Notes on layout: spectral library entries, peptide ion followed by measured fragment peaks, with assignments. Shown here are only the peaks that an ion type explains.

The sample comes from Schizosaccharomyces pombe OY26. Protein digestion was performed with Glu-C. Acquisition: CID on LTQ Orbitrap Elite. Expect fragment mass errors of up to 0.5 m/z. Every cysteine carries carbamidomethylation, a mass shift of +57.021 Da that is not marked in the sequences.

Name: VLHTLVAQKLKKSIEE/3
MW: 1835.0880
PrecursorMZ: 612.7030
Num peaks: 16
350.25 6 b3
451.32 3 b4
536.29 97 y14-18^3 or a5
542.29 100 y14^3
564.08 14 b15^3 or b5
580.01 15 y15^3
637.22 10 y11^2
663.48 3 b6
693.66 22 y12^2
733.50 7 y6
735.09 15 y13-18^2
744.37 63 y13^2
812.97 53 y14^2
846.52 8 y7
847.57 3 y7 M+1
862.60 2 b8
Confidence: 99%

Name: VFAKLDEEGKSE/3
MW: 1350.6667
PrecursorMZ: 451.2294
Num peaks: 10
219.07 11 a2
247.13 5 b2
420.20 4 y4
518.01 2 y9^2
544.54 9 y10-18^2
549.27 2 y5
553.49 100 y10^2
617.99 4 y11-18^2
627.02 43 y11^2
678.31 1 y6
Confidence: 99%